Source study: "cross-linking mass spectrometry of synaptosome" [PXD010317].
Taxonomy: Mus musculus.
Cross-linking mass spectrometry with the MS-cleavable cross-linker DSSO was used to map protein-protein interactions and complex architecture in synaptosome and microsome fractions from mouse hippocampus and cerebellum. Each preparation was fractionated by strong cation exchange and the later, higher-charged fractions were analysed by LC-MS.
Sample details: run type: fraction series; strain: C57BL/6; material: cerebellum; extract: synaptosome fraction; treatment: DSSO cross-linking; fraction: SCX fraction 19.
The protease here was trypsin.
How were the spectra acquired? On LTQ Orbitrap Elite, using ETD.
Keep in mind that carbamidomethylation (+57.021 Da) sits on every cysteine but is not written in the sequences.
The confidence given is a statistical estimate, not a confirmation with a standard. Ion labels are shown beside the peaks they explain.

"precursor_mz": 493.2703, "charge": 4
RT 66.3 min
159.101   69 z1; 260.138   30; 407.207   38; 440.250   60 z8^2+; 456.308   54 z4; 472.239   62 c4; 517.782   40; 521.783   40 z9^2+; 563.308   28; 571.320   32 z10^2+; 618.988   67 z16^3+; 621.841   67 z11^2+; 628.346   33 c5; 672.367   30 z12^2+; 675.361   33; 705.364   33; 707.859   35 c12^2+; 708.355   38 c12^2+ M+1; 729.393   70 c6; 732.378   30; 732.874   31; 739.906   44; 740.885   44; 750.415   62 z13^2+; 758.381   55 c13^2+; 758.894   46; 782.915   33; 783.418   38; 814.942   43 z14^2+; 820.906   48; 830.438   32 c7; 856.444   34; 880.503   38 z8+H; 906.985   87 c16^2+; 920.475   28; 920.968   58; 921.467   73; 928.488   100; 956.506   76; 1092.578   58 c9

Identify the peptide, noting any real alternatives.
* VEPERTTVYQGHTALLR (confidence 99%)

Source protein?
Inactive tyrosine-protein kinase 7 (Ptk7, Q8BKG3), residues 588 to 604.

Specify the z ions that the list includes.
z1, z4, z8, z9, z10, z11, z12, z13, z14 and z16.